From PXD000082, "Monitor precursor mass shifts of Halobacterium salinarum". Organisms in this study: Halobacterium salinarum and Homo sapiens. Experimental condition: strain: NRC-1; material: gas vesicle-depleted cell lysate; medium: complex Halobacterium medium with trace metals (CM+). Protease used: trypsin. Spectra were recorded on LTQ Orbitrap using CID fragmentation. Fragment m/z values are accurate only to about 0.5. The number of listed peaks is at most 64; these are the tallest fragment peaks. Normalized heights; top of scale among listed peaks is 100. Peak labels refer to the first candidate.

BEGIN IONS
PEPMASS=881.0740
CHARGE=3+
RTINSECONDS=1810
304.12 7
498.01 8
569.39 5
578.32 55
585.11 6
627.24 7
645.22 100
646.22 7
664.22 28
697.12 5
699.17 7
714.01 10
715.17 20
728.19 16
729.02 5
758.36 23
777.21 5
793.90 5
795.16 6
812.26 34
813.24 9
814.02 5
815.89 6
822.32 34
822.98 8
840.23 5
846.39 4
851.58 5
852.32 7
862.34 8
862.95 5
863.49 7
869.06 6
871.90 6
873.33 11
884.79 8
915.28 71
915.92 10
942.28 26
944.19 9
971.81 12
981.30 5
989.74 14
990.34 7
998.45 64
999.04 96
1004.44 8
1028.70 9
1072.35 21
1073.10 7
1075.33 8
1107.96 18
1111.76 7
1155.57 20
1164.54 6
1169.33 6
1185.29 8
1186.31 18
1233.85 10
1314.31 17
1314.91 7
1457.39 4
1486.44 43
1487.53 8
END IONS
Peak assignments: 304.12 -> y2, 498.01 -> b5, 578.32 -> y10++, 585.11 -> b6, 627.24 -> y5-H2O, 645.22 -> y5, 646.22 -> y5 isotope, 664.22 -> y12++, 699.17 -> b7, 728.19 -> y13++, 758.36 -> y6, 793.90 -> y14++, 812.26 -> b8, 813.24 -> b8 isotope, 822.32 -> y15++, 840.23 -> b17-H2O++, 852.32 -> b9-NH3, 873.33 -> y7, 884.79 -> b18++, 915.28 -> y17++, 942.28 -> b19++, 944.19 -> y8, 971.81 -> y18++, 981.30 -> b10-NH3, 989.74 -> b20-H2O++, 998.45 -> b10, 999.04 -> b20++, 1028.70 -> y19++, 1072.35 -> y20++, 1107.96 -> y21++, 1155.57 -> y10 or y22-H2O++, 1164.54 -> y22++, 1186.31 -> b12, 1233.85 -> b24++, 1314.31 -> b13, 1486.44 -> b15, 1487.53 -> b15 isotope
Sequence: LAEIASNIGEGMQGDPNADLPEDER, probability 0.99
PTMs: none
Theoretical neutral mass: 2640.1973 Da
Precursor error: +1.1 ppm
Intensity explained: 82%
Bond coverage: 17 of 24
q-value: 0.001
Taxon: Halobacterium salinarum